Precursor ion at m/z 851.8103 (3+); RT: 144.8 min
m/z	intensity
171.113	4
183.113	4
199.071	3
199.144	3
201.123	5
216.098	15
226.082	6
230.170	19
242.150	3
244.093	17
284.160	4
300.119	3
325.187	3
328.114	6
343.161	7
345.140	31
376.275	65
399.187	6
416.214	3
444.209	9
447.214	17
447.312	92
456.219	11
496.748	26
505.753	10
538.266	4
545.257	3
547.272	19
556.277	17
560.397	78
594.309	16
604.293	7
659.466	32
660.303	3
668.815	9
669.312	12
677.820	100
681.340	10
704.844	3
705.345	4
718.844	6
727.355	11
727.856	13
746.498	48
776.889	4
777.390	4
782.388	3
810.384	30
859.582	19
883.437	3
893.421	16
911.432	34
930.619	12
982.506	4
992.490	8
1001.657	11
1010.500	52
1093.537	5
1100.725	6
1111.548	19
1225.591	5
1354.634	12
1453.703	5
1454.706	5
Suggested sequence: (tmt)-GSGYSETVTNEVVAALSVLAK(tmt)
Reliability: 99%
Other candidates: n/a
PTMs: a TMT 6/10/11-plex tag on the N-terminus and a TMT 6/10/11-plex tag on K21
Molecular formula: C107[13C]8H191N25[15N]2O37
Precursor mass error: -0.5 ppm
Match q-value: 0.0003
Observed mass: 2552.409 Da
Order not shown by the fragments: G1-Y4
Peak identities:
m/z 376.28: y1
m/z 447.31: y2
m/z 560.40: y3
m/z 659.47: y4
m/z 746.50: y5
m/z 859.58: y6
m/z 930.62: y7
m/z 1001.66: y8
m/z 1100.73: y9
m/z 594.31: b4
m/z 681.34: b5
m/z 810.38: b6
m/z 911.43: b7
m/z 1010.50: b8
m/z 1111.55: b9
m/z 1225.59: b10
m/z 1354.63: b11
m/z 1453.70: b12
m/z 893.42: b7-H2O
m/z 992.49: b8-H2O
m/z 1093.54: b9-H2O
m/z 782.39: a6
m/z 883.44: a7
m/z 982.51: a8
m/z 171.11: int. VA
m/z 183.11: int. TV-H2O
m/z 199.14: int. VV
m/z 201.12: int. TV
m/z 216.10: int. TN
m/z 226.08: int. NE-H2O
m/z 242.15: int. VAA
m/z 244.09: int. NE
m/z 343.16: int. NEV
m/z 345.14: int. TNE
m/z 416.21: int. TVTN
m/z 444.21: int. VTNE
m/z 230.17: intact tag
m/z 1454.71: b12 iso1

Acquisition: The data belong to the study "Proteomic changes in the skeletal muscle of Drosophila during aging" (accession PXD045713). In terms of species, the sample is from Drosophila melanogaster. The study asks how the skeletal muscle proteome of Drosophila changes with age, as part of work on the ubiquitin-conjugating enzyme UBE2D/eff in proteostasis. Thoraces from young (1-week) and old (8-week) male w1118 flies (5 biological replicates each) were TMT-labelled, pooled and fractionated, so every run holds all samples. The sample: run type: fraction series; strain: w1118; material: thorax (skeletal muscle), male; mixed conditions: age 1 week and 8 weeks; fraction: 3. Proteolytic enzyme: trypsin. Recorded with HCD fragmentation (instrument: Orbitrap Fusion).